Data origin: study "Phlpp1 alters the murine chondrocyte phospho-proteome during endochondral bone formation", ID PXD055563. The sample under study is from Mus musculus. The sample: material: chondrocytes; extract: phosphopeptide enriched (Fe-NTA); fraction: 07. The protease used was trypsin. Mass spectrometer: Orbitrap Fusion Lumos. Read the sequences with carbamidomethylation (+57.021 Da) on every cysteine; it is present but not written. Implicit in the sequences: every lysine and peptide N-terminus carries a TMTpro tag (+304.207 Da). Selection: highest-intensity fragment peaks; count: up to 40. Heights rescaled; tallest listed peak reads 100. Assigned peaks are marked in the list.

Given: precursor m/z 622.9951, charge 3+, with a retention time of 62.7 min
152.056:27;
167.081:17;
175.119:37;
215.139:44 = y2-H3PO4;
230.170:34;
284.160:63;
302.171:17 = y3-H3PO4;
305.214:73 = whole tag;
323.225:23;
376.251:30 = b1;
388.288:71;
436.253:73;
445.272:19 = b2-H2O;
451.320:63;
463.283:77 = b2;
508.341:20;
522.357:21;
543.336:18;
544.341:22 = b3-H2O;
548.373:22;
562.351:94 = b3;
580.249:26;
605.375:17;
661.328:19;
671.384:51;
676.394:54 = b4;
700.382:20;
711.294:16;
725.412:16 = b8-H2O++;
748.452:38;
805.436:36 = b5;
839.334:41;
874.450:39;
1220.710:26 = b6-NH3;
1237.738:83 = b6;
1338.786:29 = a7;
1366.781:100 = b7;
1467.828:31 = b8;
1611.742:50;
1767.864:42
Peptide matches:
* ASVNEKETST[+79.9663]L	0.75
* ASVNEKETS[+79.9663]TL	0.15
* ASVNEKET[+79.9663]STL	0.05
Precursor neutral mass: 1865.963 Da